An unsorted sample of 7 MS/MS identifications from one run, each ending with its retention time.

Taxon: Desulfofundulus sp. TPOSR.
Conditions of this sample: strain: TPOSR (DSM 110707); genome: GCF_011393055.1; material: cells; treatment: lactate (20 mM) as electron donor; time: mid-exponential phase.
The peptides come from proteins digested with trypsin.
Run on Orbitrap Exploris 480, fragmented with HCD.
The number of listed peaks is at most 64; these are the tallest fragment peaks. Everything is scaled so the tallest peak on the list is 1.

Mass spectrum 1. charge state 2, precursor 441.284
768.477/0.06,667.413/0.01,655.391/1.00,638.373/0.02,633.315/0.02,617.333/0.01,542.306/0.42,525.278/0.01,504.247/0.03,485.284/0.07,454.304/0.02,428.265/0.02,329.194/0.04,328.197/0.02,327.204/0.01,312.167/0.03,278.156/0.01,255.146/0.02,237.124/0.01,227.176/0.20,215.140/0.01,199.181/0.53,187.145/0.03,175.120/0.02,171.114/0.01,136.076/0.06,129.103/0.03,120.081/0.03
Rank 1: LILGGVGPR 0.99
Fragment ions: y7+ = 655.391, a2+ = 199.181, y6+ = 542.306, b2+ = 227.176, y5+ = 485.284, y8+ = 768.477, y3+ = 329.194, y3-NH3+ = 312.167, b5+ = 454.304, y2-NH3+ = 255.146, y4+ = 428.265, y1+ = 175.120, y7++ = 328.197, internal-LG = 171.114, y6-NH3+ = 525.278, internal-LGGV = 327.204
Elution time: 23.4 minutes

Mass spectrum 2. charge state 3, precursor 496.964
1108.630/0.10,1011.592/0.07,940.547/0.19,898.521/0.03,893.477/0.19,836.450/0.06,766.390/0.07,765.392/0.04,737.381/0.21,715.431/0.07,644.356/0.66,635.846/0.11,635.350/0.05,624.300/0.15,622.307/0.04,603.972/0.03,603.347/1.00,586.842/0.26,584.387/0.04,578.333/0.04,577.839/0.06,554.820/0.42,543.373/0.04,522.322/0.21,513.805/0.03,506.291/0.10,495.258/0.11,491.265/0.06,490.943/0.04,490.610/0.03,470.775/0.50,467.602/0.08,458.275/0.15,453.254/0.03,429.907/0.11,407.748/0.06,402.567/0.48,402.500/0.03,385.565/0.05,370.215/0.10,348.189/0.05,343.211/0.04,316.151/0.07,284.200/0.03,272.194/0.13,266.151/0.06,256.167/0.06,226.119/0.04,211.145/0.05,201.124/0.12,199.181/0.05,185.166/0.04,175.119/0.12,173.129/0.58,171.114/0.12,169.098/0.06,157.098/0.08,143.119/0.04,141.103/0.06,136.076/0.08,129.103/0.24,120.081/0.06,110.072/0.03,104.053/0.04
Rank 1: IGLPPAPQMIKAPR 0.99
Fragment ions: y11++ = 603.347, y8++ = 470.775, y11+++ = 402.567, y10++ = 554.820, y8+ = 940.547, y1+ = 175.119, b2+ = 171.114, y9++ = 506.291, y10+ = 1108.630, y9+ = 1011.592, y6+ = 715.431, internal-PPA = 266.151, internal-PPAPQ = 491.265, internal-PPAPQM = 622.307, y5+ = 584.387, a2+ = 143.119, y3+ = 343.211, M immonium = 104.053, b3+ = 284.200
Elution time: 25.9 minutes

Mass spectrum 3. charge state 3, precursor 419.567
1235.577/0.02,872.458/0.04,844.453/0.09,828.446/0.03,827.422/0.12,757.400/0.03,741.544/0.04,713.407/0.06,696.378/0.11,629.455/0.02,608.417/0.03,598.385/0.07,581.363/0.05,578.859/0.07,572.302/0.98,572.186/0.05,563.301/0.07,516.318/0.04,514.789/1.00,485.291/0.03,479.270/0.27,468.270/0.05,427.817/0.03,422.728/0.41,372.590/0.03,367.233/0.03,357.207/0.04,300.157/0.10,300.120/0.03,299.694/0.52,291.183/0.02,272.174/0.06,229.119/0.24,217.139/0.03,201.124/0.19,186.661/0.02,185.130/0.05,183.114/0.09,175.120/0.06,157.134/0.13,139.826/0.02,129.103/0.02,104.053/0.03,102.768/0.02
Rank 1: LDAIMDLGRPR 0.99
Fragment ions: y9++ = 514.789, y10++ = 572.302, y5++ = 299.694, y7++ = 422.728, y8++ = 479.270, b2+ = 229.119, a2+ = 201.124, internal-AI-CO = 157.134, y7-NH3+ = 827.422, y6-NH3+ = 696.378, b3+ = 300.157, y7+ = 844.453, y5+ = 598.385, y10-H2O++ = 563.301, y1+ = 175.120, y2+ = 272.174, y6+ = 713.407, y4-NH3+ = 468.270, internal-AI = 185.130, y6++ = 357.207, y4+ = 485.291, M immonium = 104.053, y5-NH3++ = 291.183
Elution time: 32.7 minutes

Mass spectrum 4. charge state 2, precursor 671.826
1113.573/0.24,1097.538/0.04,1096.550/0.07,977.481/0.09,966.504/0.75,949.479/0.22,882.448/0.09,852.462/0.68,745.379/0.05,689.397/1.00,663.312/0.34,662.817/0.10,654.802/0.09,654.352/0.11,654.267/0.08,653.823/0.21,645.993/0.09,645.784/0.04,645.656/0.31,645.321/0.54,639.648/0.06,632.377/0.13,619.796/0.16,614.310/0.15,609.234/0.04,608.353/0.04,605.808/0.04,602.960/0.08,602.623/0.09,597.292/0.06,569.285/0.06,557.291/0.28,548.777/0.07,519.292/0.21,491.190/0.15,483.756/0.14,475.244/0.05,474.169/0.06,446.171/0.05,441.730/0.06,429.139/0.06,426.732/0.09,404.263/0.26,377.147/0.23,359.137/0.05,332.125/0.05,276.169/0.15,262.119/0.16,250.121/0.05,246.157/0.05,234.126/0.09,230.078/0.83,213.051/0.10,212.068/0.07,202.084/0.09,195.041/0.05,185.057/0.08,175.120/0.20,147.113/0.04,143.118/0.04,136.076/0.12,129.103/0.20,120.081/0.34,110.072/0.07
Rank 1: N[Deamidated]NFNYGLDKTR 0.90; alternatively NN[Deamidated]FNYGLDKTR 0.05
The site of the modification is ambiguous.
Fragment ions for the first candidate: y6+ = 689.397, b2+ = 230.078, y8+ = 966.504, y7+ = 852.462, F immonium = 120.081, p-NH3++ = 663.312, y9++ = 557.291, y3+ = 404.263, y9+ = 1113.573, b3+ = 377.147, y8-NH3+ = 949.479, y4+ = 519.292, y1+ = 175.120, internal-NF = 262.119, b4+ = 491.190, y2+ = 276.169, y10++ = 614.310, y8++ = 483.756, y5+ = 632.377, Y immonium = 136.076, b2-NH3+ = 213.051, p-H2O++ = 662.817, a2+ = 202.084, y7++ = 426.732, internal-NF-CO = 234.126, b2-H2O+ = 212.068, y9-NH3+ = 1096.550, y9-NH3++ = 548.777, b4-NH3+ = 474.169, b3-H2O+ = 359.137, y8-NH3++ = 475.244
Elution time: 18.7 minutes

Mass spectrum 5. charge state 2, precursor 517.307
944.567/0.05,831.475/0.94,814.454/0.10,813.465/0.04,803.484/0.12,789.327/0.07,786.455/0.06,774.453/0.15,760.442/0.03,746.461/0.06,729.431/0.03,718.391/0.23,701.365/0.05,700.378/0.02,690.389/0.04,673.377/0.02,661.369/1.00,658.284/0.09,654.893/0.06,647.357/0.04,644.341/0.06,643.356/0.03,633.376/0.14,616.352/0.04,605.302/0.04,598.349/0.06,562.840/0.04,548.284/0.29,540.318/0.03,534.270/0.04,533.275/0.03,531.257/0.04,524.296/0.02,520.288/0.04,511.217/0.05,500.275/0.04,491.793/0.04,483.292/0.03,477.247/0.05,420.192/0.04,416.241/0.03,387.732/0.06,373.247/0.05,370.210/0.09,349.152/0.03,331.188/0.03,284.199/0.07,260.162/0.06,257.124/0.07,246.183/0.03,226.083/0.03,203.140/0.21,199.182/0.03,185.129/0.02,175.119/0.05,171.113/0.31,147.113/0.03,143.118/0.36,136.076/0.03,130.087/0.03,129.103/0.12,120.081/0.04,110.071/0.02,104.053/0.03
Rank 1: KYNAAIIGLA 0.99
Fragment ions: b6+ = 661.369, b8+ = 831.475, internal-IG-CO = 143.118, internal-IG = 171.113, b5+ = 548.284, y2+ = 203.140, b7+ = 774.453, a6+ = 633.376, a8+ = 803.484, b8-NH3+ = 814.454, internal-NAAI = 370.210, internal-NAA = 257.124, internal-IIG = 284.199, b7++ = 387.732, b6-NH3+ = 644.341, a7+ = 746.461, y3+ = 260.162, y4+ = 373.247, b4+ = 477.247, b9+ = 944.567, internal-YNAA = 420.192, b8-H2O+ = 813.465, b5-NH3+ = 531.257, a5+ = 520.288, b6-H2O+ = 643.356, b8++ = 416.241, Y immonium = 136.076, internal-YNA = 349.152, b6++ = 331.188, y2-H2O+ = 185.129
Elution time: 27.7 minutes

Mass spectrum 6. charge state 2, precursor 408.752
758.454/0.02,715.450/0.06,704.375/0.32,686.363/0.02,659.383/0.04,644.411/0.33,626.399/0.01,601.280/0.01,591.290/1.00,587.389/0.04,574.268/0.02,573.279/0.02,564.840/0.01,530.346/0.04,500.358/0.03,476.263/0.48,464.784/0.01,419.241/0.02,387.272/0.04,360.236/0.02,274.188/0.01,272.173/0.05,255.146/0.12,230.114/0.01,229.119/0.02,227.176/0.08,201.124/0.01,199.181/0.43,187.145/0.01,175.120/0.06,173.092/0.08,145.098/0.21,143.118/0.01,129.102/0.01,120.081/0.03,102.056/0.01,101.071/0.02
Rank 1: TAGSILVR 0.99
Fragment ions: y6+ = 644.411, a2+ = 145.098, b2+ = 173.092, y1+ = 175.120, y7+ = 715.450, y5+ = 587.389, y3+ = 387.272, y4+ = 500.358, y6-H2O+ = 626.399, y2+ = 274.188, b3+ = 230.114
Elution time: 26.2 minutes

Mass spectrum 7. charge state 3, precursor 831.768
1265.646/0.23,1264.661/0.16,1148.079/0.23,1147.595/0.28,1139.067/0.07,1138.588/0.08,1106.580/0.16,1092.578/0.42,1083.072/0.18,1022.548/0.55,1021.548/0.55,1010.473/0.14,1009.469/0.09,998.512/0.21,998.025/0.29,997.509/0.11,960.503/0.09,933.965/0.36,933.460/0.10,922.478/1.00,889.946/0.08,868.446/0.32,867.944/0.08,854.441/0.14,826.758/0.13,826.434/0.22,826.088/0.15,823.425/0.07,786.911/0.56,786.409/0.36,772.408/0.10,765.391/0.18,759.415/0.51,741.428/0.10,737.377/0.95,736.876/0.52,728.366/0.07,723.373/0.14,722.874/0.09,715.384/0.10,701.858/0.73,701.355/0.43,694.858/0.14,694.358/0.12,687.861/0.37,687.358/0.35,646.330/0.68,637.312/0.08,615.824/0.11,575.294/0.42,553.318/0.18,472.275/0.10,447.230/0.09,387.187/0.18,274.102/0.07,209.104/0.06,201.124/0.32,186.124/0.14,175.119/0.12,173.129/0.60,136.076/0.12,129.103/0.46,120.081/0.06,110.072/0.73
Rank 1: SIEGLKSLYDTGHAVYLAGAGNTR 0.99
Fragment ions: y9+ = 922.478, H immonium = 110.072, b13++ isotope = 701.858, y7+ = 646.330, a2+ = 173.129, b15++ isotope = 786.911, y10+ isotope = 1022.548, y10+ = 1021.548, b14++ = 736.876, y8+ = 759.415, b13++ = 701.355, y11+ = 1092.578, y6+ = 575.294, b15++ = 786.409, b2+ = 201.124, b4+ = 387.187, b12+ = 1264.661, b10+ = 1106.580, p-NH3+++ = 826.088, y14++ isotope = 694.858, y1+ = 175.119, Y immonium = 136.076, y14++ = 694.358, y19++ = 997.509, y18++ = 933.460, y4+ = 447.230, b16++ = 867.944, y17++ = 889.946, y22-NH3++ = 1138.588, internal-DTG = 274.102, b14-NH3++ = 728.366, internal-HA = 209.104
Elution time: 32.1 minutes